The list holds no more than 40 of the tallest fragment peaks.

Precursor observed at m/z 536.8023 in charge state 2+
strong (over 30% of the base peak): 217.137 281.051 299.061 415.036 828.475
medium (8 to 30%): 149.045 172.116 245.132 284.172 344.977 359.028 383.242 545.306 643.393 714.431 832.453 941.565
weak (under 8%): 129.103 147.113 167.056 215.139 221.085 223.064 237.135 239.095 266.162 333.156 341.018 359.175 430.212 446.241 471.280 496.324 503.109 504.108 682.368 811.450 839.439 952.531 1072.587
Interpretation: MLNAFIVHK, 99%
Share of listed intensity explained: 45% | Cleavages seen: 8 of 8 | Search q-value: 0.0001 | Measured neutral mass: 1071.590 Da
Fragment assignments: 217.137 a2 | 828.475 y7 | 284.172 y2 | 714.431 y6 | 643.393 y5 | 245.132 b2 | 941.565 y8 | 383.242 y3 | 359.175 b3 | 496.324 y4 | 266.162 y2-H2O | 446.241 int LNAF | 811.450 y7-NH3 | 333.156 int NAF | 129.103 y1-H2O | 147.113 y1 | 430.212 b4 | 471.280 y8++ | 237.135 int VH

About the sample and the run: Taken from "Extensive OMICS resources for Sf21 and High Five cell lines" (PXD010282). Species in the dataset: Spodoptera frugiperda and Trichoplusia ni. Sample details: strain: High Five; material: cells; extract: tryptic peptides, high pH reversed-phase prefractionated; method: MaxQuant Andromeda peak list, HCD FTMS. Digest: trypsin. Where isotope peaks gave a fragment's charge, it was converted to its singly charged m/z.